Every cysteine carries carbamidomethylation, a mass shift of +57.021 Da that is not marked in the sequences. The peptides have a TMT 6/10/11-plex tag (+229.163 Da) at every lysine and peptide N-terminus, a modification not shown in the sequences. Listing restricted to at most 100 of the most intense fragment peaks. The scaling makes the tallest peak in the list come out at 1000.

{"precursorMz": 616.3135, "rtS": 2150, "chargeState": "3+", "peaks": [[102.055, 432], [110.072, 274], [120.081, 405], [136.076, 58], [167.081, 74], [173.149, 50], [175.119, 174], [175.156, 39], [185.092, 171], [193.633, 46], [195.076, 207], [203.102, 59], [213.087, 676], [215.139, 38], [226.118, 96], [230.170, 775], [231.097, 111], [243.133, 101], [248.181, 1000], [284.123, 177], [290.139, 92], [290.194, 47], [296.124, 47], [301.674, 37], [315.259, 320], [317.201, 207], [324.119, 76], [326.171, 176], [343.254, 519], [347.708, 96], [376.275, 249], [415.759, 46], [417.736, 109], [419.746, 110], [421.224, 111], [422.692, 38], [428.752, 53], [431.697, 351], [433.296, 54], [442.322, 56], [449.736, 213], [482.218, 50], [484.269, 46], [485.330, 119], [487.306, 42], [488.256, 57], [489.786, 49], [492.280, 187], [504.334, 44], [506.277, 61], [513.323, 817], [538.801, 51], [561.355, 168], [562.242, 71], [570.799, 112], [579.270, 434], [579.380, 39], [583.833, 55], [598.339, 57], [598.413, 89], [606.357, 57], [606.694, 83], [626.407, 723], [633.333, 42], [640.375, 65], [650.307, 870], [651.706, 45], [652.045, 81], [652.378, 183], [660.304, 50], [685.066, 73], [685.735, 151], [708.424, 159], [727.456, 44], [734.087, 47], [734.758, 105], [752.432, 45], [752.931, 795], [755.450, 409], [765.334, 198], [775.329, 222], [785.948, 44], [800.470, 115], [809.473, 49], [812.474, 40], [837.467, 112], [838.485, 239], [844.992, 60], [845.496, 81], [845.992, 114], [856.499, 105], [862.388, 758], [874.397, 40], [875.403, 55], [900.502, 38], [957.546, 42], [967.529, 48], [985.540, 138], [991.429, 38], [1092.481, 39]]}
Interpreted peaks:
m/z 175.119: y1 +R
m/z 482.218: y3 +FC
m/z 579.270: y4 +P
m/z 290.139: y4(2+)
m/z 650.307: y5 +A
m/z 765.334: y6 +D
m/z 862.388: y7 +P
m/z 431.697: y7(2+)
m/z 991.429: y8 +E
m/z 1092.481: y9 +T
m/z 317.201: b1 +S
m/z 513.323: b3 +PV
m/z 626.407: b4 +L
m/z 755.450: b5 +E
m/z 856.499: b6 +T
m/z 985.540: b7 +E
m/z 562.242: y4-NH3
m/z 422.692: y7-H2O(2+)
m/z 838.485: b6-H2O
m/z 967.529: b7-H2O
m/z 485.330: a3
m/z 598.413: a4
m/z 727.456: a5
m/z 957.546: a7
m/z 284.123: internal PDA
m/z 102.055: Imm-E
m/z 120.081: Imm-F
m/z 230.170: intact tag
Likeliest peptide: SPVLETEPDAPFCR
Probability: 99%
Modifications: only the fixed ones
Molecular formula: C78[13C]4H128N19[15N]O26S
Monoisotopic mass: 1845.9134 Da
Precursor mass error: +2.9 ppm
Cleavages seen: 11 of 13
Protein: MinD/ParA family protein (DQK91_19180, A0A6P1ZBG2)
Order taken from the database: P2-V3, F12-C13

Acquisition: In terms of species, the sample is from Oceanidesulfovibrio marinus. Cells lysed by sonication in 8 M urea; reduced, alkylated, trypsin digested; TMT labelled, pooled; high-pH reverse-phase fractionation; nanoLC-MS/MS on Q Exactive Plus, NSI positive mode, data-dependent acquisition. Recorded for this sample: run type: fraction series; strain: CS1; material: cells. Protease used: trypsin. Fragmentation was carried out by HCD, with Q Exactive Plus as the instrument.